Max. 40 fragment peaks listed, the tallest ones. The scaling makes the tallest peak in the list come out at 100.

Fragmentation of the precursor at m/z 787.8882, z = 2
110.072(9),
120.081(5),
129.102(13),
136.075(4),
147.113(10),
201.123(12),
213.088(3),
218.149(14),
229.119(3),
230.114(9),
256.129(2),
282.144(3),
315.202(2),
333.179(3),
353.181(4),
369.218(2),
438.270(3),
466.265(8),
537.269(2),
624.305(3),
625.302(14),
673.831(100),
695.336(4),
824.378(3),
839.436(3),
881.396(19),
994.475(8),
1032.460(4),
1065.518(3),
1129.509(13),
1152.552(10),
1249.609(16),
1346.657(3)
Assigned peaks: 120.08 is immonium F, 129.10 is y1-H2O, 147.11 is y1, 201.12 is a2, 218.15 is y2, 229.12 is b2, 256.13 is internal-PSA, 282.14 is internal-PPS, 333.18 is y3, 353.18 is internal-PPSA, 466.27 is internal-PPSAI, 537.27 is y5, 624.31 is y6, 625.30 is y13²⁺, 673.83 is y14²⁺, 695.34 is y7, 824.38 is y8, 881.40 is y9, 994.48 is y10, 1065.52 is y11, 1152.55 is y12, 1249.61 is y13, 1346.66 is y14
Top candidate: DLPPSAIGEASGFDAK
Confidence: high
Lower-ranked matches: none
Mods: none
Chemical formula: C69H107N17O25
Calculated mass: 1573.7624 Da
Precursor error: -0.4 ppm
Share of listed intensity explained: 84%
Bond coverage: 13 of 15
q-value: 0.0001
Precursor neutral mass: 1573.762 Da
Stretches of unproven order: D1-L2, G12-F13

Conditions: The peptides come from proteins digested with trypsin. The mass spectrometer was Q Exactive.